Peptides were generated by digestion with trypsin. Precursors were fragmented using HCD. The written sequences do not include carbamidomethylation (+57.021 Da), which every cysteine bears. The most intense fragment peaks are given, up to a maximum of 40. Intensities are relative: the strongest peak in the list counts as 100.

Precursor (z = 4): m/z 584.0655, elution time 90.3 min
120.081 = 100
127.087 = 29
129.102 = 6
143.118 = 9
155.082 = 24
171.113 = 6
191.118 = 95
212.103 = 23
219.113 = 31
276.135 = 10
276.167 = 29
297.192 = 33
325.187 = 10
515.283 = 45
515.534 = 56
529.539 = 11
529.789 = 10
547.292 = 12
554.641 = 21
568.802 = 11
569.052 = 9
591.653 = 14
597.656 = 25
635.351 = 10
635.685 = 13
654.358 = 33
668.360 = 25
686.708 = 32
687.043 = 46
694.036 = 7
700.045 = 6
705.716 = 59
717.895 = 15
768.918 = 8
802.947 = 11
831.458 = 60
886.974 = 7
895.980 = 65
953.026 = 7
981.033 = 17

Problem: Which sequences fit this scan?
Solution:
- AFGPGLEGGLVNKANRFTVETR | 99%

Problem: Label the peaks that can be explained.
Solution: y2 (276.17); y9 2+ (547.29); y11 2+ (668.36); y12 2+ (717.90); y14 2+ (802.95); y15 2+ (831.46); y15 3+ (554.64); y16 2+ (895.98); y16 3+ (597.66); y17 3+ (635.35); y18 2+ (981.03); y18 3+ (654.36); y19 4+ (515.28); y20 3+ (705.72); y20 4+ (529.54); b2 (219.11); b3 (276.14); y16-H2O 2+ (886.97); a2 (191.12); internal GP-CO (127.09); internal GL-CO (143.12); internal GP (155.08); internal GL (171.11); internal GPG (212.10); internal GPGL (325.19); immonium F (120.08); y19 4+ M+1 (515.53); y20 4+ M+1 (529.79); y17 3+ M+1 (635.69)